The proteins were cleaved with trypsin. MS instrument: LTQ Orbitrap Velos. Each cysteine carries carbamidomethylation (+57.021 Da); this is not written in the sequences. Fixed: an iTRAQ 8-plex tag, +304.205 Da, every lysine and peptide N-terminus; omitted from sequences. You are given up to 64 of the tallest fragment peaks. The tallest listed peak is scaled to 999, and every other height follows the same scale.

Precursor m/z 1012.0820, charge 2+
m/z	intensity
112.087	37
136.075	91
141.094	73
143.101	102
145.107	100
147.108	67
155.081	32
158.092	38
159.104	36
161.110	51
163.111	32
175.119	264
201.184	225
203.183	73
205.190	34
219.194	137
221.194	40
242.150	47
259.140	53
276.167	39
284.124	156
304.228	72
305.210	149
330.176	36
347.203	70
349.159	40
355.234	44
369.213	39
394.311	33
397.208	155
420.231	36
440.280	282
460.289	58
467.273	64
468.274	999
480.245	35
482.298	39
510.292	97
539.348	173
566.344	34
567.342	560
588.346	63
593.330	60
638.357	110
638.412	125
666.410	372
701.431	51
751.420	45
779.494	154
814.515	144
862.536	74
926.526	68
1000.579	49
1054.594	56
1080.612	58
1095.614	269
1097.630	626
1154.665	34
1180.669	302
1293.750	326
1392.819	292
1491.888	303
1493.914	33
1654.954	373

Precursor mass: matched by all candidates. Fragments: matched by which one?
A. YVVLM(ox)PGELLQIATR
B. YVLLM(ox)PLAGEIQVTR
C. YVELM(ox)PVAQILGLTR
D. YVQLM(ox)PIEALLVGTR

A
Ion matches (b and y): 15 for A, 4 for B, 4 for C and 4 for D.

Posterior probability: 99%
Peaks accounted for: [(112.087, "imm. R-17"), (136.075, "imm. Y"), (155.081, "internal PG"), (158.092, "y1-17"), (175.119, "y1"), (242.150, "internal LQ"), (259.140, "y2-17"), (276.167, "y2"), (284.124, "internal PGE"), (305.210, "intact tag"), (330.176, "y3-17"), (347.203, "y3"), (355.234, "internal LLQ"), (397.208, "internal PGEL"), (440.280, "a1"), (460.289, "y4"), (468.274, "b1"), (510.292, "internal PGELL"), (539.348, "a2"), (567.342, "b2"), (588.346, "y5"), (638.412, "a3"), (666.410, "b3"), (701.431, "y6"), (779.494, "b4"), (814.515, "y7"), (862.536, "b5-64"), (926.526, "b5"), (1000.579, "y9"), (1080.612, "b7"), (1097.630, "y10"), (1180.669, "y11-64"), (1293.750, "y12-64"), (1392.819, "y13-64"), (1491.888, "y14-64")]